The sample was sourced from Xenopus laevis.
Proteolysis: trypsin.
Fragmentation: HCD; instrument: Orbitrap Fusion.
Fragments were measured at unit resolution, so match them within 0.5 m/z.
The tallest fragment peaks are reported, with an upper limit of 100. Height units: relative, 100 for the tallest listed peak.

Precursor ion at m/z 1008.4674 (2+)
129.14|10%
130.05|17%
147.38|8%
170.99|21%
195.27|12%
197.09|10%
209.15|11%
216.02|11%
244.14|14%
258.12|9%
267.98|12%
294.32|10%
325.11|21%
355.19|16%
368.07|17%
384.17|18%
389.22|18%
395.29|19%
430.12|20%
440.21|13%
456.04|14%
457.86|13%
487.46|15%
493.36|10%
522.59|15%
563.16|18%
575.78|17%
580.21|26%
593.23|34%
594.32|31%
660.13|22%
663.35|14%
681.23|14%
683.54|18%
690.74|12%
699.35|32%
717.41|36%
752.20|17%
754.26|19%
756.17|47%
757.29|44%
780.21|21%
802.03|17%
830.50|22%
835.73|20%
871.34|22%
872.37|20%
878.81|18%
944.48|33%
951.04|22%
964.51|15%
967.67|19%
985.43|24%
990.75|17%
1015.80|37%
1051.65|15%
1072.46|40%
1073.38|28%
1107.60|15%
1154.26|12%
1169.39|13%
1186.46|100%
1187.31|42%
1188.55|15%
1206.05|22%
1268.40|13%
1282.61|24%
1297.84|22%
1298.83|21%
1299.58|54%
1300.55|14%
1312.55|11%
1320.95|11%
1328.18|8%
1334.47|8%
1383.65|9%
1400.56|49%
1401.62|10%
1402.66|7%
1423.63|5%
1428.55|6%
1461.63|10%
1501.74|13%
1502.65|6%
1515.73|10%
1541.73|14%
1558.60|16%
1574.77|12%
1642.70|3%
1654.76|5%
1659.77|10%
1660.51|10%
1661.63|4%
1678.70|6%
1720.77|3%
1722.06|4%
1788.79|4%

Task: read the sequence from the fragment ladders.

Neutral precursor mass: 2014.920 Da, from m/z 1008.4674 at charge 2+.

We read the y series from the C-terminus, starting from water plus a proton (19.018):
y? 389.22: +370.20 = a gap, left open
y? 593.23: +204.01 = a gap, perhaps C + T, or F + G, or G + M(+15.99)
y? 756.17: +162.94 = Y
y? 871.34: +115.17 = D
y? 985.43: +114.09 = N
y? 1072.46: +87.03 = S
y? 1186.46: +114.00 = N
y? 1299.58: +113.12 = L/I
y? 1400.56: +100.98 = T
y? 1501.74: +101.18 = T
y? 1558.60: +56.86 = G
y? 1659.77: +101.17 = T
y? 1788.79: +129.02 = E
Gap between the last y ion and the whole peptide (MH+): 227.14 = a gap, perhaps A + R, or K/Q + V, or L/I + N

Starting from a proton (1.007), the b series reads from the N-terminus:
b2 170.99: +169.98 = a gap, perhaps A + V, or G + L/I
b? 717.41: +546.42 = a gap, left open
b? 944.48: +227.07 = a gap, perhaps A + R, or K/Q + V, or L/I + N
b? 1423.63: +479.15 = a gap, left open

b 170.99 plus y 1788.79 differs from the neutral mass plus two protons by 57.15 = G

Putting the steps together: [169.98]GETGTTLNSNDY[204.01][370.20]. This is not a full sequence. Each L may be isoleucine.

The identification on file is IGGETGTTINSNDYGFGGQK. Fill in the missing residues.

IG accounts for the 169.98 gap (calc. 170.106).
GF accounts for the 204.01 gap (calc. 204.090).
GGQK accounts for the 370.20 gap (calc. 370.196).
Its calculated mass is 2014.923 Da, and the precursor gives 2014.920.

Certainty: secure
Fragment assignments: 389.22 y4 | 593.23 y6 | 756.17 y7 | 871.34 y8 | 985.43 y9 | 1072.46 y10 | 1186.46 y11 | 1299.58 y12 | 1400.56 y13 | 1501.74 y14 | 1558.60 y15 | 1659.77 y16 | 1788.79 y17 | 170.99 b2 | 717.41 b8 | 944.48 b10 | 1423.63 b14 | 130.05 y1-NH3 | 258.12 y2-NH3 | 1642.70 y16-NH3 | 440.21 b5-H2O | 699.35 b8-H2O | 430.12 a5 | 830.50 b9 or y16^2 | 1073.38 y10 M+1 | 1187.31 y11 M+1 | 1300.55 y12 M+1 | 1401.62 y13 M+1 | 1502.65 y14 M+1